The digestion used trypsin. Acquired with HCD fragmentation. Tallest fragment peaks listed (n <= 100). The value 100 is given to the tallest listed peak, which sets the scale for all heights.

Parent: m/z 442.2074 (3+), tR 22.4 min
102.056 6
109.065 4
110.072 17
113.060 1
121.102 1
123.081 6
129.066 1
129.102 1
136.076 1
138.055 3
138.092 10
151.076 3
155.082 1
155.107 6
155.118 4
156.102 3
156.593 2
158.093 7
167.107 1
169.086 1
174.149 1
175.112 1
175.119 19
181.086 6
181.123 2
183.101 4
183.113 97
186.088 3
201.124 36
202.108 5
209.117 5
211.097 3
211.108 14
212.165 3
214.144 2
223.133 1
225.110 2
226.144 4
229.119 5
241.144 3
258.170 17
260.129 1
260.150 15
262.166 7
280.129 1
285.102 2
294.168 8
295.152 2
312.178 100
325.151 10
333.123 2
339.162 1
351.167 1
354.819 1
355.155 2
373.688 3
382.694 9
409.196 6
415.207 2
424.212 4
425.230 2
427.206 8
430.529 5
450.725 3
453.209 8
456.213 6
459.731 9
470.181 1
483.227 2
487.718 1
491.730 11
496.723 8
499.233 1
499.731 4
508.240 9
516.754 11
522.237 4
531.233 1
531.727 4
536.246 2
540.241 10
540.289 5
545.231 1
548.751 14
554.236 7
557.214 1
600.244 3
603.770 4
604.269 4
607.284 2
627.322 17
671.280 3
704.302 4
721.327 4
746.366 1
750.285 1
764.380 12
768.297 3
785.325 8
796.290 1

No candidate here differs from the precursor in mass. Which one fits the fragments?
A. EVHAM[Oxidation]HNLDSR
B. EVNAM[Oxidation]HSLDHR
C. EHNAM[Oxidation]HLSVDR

B

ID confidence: 99%
Labelled peaks:
102.056: a1
110.072: immonium H
156.593: y2²⁺
158.093: y1-NH3
175.119: y1
186.088: internal-NA
201.124: a2
211.108: b2-H2O
229.119: b2
285.102: internal-M[Oxidation]H
294.168: y2-H2O
295.152: y2-NH3
312.178: y2
325.151: b3-H2O
333.123: internal-NAM[Oxidation]
373.688: y6-H2O²⁺
382.694: y6²⁺
409.196: y3-H2O
424.212: y7-CH4SO²⁺
427.206: y3
453.209: internal-HSLD
456.213: y7²⁺
459.731: y8-CH4SO²⁺
470.181: internal-NAM[Oxidation]H
491.730: y8²⁺
516.754: y9-CH4SO²⁺
540.241: y9-NH3²⁺
540.289: y4
548.751: y9²⁺
627.322: y5
721.327: b7-CH4SO
746.366: y6-H2O
764.380: y6
768.297: b7-NH3
785.325: b7